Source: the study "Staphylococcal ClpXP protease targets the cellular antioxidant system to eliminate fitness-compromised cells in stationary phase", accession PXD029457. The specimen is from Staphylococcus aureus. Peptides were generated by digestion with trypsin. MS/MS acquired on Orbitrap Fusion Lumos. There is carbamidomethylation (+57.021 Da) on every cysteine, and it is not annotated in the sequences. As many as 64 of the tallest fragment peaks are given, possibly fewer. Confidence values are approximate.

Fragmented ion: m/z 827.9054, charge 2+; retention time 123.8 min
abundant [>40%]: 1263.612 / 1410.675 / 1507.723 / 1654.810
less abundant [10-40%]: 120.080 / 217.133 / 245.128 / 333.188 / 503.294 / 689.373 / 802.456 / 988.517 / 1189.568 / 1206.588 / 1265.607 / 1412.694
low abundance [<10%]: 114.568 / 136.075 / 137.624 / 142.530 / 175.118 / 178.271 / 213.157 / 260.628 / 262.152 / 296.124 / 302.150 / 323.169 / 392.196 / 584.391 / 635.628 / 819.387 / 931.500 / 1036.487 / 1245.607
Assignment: FPFGW(diox)GELWGIASR - 90%
PTMs: dioxidation on W5
Mass error: +1.4 ppm
Share of listed intensity explained: 91%
Cleavages seen: 12 of 13
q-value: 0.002
Protein match: Glycine--tRNA ligase (glyQS, P67034)
Residues: 284-297
Precursor neutral mass: 1653.796 Da
Order not fixed by the main ion series: G10-I11
Matched peaks: 175.118 y1, 262.152 y2, 333.188 y3, 503.294 y5, 689.373 y6, 802.456 y7, 931.500 y8, 988.517 y9, 1206.588 y10, 1263.612 y11, 1410.675 y12, 1507.723 y13, 245.128 b2, 392.196 b3, 1189.568 y10-NH3, 1245.607 y11-H2O, 217.133 a2, 819.387 precursor-NH3++, 1654.810 precursor, 302.150 internal-PFG, 120.080 imm. F